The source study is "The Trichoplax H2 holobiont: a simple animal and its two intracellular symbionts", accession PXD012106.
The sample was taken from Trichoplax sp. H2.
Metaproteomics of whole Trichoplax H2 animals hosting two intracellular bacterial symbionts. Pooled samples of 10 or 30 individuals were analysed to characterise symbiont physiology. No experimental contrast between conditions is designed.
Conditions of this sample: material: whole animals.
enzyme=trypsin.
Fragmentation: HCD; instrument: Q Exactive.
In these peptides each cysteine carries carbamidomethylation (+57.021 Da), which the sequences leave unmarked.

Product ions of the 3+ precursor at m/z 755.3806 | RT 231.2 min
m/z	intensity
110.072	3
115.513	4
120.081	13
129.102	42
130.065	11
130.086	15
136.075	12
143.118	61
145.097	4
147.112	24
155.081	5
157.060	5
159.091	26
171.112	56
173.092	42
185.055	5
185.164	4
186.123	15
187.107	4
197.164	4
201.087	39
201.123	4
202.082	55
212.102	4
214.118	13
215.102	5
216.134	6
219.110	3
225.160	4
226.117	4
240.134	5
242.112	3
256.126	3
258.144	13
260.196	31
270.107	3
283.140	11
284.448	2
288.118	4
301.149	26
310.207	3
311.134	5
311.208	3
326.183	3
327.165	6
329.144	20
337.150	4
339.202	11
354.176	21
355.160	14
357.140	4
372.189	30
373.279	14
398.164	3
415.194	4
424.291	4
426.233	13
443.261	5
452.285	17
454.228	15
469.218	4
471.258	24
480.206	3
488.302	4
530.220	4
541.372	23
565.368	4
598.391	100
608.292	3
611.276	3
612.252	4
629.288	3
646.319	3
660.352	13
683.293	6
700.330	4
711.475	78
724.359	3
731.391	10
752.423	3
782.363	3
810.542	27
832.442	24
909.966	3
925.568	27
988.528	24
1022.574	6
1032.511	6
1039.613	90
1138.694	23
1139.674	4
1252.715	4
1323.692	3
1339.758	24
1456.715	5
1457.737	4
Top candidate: AESSAFSKPNAWGVTAGDDLLK (prob. 0.99)
Mods: none
Precursor error: +3.5 ppm
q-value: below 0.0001
From protein: Hcy-binding domain-containing protein (TRIADDRAFT_63716, B3RR62)
Position in protein: 402-423
Neutral mass: 2263.120 Da
Fragment ions: imm(F) at 120.081, y1-H2O at 129.102, y1-NH3 at 130.086, y1 at 147.112, imm(W) at 159.091, a2 at 173.092, b2 at 201.087, y2 at 260.196, b3-H2O at 270.107, internal PNA at 283.140, b3 at 288.118, b4-H2O at 357.140, y3 at 373.279, internal PNAW at 469.218, y4 at 488.302, y6 at 660.352, y7 at 731.391, y8 at 832.442, y17^2+ at 909.966, y10 at 988.528, y20^2+ at 1032.511, y14 at 1456.715
Probably mixed in: AVSNVNDVIGPALIK, 2+, precursor 755.43. Ions: b2 at 171.112, b3 at 258.144, b4 at 372.189, b5 at 471.258, y5 at 541.372, y6 at 598.391, y7 at 711.475, y8 at 810.542, y9 at 925.568, y10 at 1039.613, y12 at 1252.715, y13 at 1339.758